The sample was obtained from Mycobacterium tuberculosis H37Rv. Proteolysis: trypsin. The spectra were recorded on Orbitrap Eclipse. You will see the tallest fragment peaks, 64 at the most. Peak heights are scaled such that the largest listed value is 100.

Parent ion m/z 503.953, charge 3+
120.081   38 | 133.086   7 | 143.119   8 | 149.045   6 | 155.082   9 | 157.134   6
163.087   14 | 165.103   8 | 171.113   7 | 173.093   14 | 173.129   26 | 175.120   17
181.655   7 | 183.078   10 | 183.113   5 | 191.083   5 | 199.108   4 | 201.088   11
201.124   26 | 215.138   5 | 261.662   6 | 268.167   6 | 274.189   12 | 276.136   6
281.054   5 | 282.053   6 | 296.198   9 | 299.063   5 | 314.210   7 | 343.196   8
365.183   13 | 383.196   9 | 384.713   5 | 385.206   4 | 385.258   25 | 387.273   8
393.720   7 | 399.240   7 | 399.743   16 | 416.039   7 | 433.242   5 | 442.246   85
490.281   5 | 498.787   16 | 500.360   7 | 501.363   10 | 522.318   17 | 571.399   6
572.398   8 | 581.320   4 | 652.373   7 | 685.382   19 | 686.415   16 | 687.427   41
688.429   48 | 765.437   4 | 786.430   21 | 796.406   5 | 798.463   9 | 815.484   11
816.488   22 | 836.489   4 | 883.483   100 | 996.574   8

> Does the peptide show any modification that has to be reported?
No modifications to list.

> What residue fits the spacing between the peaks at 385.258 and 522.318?
The separation is 137.060, consistent with histidine (H) at residue mass 137.059.

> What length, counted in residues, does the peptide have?
13 residues in total.

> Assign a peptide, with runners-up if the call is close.
EAISLLPTYHPLR (prob. 0.99)

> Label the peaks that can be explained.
{"y1": 175.120, "y3": 385.258, "y4": 522.318, "y4 2+": 261.662, "y5": 685.382, "y5 2+": 343.196, "y6": 786.430, "y6 2+": 393.720, "y7": 883.483, "y7 2+": 442.246, "y8": 996.574, "y8 2+": 498.787, "b2": 201.088, "y6-H2O 2+": 384.713, "y6-NH3 2+": 385.206, "y7-H2O 2+": 433.242, "b2-H2O": 183.078, "b4-H2O": 383.196, "a2": 173.093, "int(PT-CO)": 171.113, "int(IS-CO)": 173.129, "int(IS-H2O)": 183.113, "int(PT)": 199.108, "int(IS)": 201.124, "int(ISL-H2O)": 296.198, "int(ISL)": 314.210}